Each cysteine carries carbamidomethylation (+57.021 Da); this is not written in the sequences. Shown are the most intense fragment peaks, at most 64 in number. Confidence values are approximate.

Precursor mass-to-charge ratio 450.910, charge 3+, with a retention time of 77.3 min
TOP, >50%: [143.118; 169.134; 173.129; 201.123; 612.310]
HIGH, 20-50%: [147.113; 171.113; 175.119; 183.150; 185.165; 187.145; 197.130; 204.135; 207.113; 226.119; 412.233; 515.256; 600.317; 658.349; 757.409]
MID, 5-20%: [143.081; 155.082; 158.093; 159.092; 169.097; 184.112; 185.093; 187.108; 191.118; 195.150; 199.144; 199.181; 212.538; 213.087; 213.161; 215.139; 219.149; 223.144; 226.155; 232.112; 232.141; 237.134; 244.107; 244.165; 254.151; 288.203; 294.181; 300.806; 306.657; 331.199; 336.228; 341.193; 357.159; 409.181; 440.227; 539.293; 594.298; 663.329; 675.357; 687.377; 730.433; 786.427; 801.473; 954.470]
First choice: LSPVGWVPSSHGK
Confidence in the match: high
Modified residues: none
Calculated mass: 1349.7092 Da
Explained intensity: 36%
Cleavages seen: 7 of 12
Organism: Rattus norvegicus
Observed mass: 1349.708 Da
Ions assigned:
m/z 147.113: y(1)
m/z 159.092: immonium W
m/z 173.129: a(2)
m/z 187.108: y(2)-NH3
m/z 201.123: b(2)
m/z 204.135: y(2)
m/z 254.151: internal PVG
m/z 306.657: y(6) 2+
m/z 341.193: y(3)
m/z 409.181: internal PSSH
m/z 440.227: y(8)-H2O 2+
m/z 515.256: y(5)
m/z 539.293: internal PVGWV
m/z 594.298: y(6)-H2O
m/z 612.310: y(6)
m/z 954.470: y(9)

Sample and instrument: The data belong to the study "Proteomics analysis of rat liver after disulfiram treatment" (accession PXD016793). The biological material was derived from Rattus norvegicus. Liver homogenized in sodium deoxycholate buffer, reduced/alkylated (TCEP, chloroacetamide), trypsin digested, SDB-RPS StageTip cleanup; nanoLC C18 120 min gradient, Q Exactive HF-X DDA top20 HCD positive mode; MaxQuant LFQ. Sample conditions: strain: Sprague-Dawley; material: liver; treatment: none (standard diet alone); dose: 0 mg/kg body weight; medium: standard diet; time: 12 weeks. The peptides come from proteins digested with trypsin. For these spectra the fragmentation method was HCD.